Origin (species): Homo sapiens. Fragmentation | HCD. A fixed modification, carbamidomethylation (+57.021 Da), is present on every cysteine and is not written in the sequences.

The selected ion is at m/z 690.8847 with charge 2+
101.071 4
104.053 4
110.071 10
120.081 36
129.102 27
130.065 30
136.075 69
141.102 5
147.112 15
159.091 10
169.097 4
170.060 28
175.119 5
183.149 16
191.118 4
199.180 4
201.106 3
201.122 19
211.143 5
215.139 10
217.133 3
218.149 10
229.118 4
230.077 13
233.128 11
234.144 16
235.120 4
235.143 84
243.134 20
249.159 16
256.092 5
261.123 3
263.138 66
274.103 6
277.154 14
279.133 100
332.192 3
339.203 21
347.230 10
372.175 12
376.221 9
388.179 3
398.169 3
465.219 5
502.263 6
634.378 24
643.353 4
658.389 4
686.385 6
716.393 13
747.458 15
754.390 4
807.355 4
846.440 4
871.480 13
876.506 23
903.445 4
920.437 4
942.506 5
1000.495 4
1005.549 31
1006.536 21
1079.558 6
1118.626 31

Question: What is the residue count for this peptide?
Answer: The peptide has 12 residues.

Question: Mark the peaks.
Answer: 147.11 is y1+ +K; 234.14 is y2+ +S; 347.23 is y3+ +I; 634.38 is y6+ +SSI; 747.46 is y7+ +I; 876.51 is y8+ +E; 1005.55 is y9+ +E; 1118.63 is y10+ +L; 263.14 is b2+ +VY; 376.22 is b3+ +L; 129.10 is y1-H2O+; 903.45 is b8-H2O+; 235.14 is a2+; 201.12 is internal IS; 215.14 is internal LE-CO; 243.13 is internal LE; 249.16 is internal YL-CO; 277.15 is internal YL; 372.18 is internal LEE; 136.08 is imm(Y)

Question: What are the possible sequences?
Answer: VYLEEISSIISK
ID confidence: near certain
Other candidates: none in contention

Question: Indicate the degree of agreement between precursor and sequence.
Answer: That is an error of 0.0 ppm, since the calculated m/z is 690.8847.

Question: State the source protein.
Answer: Transcription elongation factor, mitochondrial (TEFM, Q96QE5), residues 211 to 222.

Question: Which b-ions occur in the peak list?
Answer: b2 and b3.

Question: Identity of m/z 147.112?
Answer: That's y1+ at m/z 147.112, in other words the last residue (K), charge 1+.